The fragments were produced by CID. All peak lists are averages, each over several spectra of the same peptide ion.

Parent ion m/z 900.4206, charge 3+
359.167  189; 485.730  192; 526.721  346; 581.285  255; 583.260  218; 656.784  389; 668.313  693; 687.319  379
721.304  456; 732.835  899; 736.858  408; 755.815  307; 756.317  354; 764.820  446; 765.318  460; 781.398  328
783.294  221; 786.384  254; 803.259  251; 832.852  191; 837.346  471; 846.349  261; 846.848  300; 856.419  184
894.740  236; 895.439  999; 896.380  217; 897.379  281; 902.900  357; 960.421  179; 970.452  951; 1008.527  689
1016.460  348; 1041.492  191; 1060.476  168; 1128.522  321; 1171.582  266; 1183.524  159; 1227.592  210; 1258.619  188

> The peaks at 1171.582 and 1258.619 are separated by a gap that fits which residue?
Measured gap 87.037 versus residue mass 87.032: a match to serine (S).

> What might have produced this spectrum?
HHESEYLSSLEESYLNLSDATFK
Confidence in the match: very strong

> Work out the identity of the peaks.
y5 581.285 | y6 668.313 | y7 781.398 | y8 895.439 | y9 1008.527 | y10 1171.582 | y11 1258.619 | b6 783.294 | b7 896.380 | b10 1183.524 | b11(2+) 656.784 | b12(2+) 721.304 | b13(2+) 764.820 | b14(2+) 846.349 | b15(2+) 902.900 | b17(2+) 1016.460 | b9-H2O(2+) 526.721 | b10-H2O(2+) 583.260 | b13-H2O(2+) 755.815 | b14-H2O(2+) 837.346 | parent-NH3(3+) 894.740 | b13-H2O(2+)+i 756.317 | b13(2+)+i 765.318 | b14(2+)+i 846.848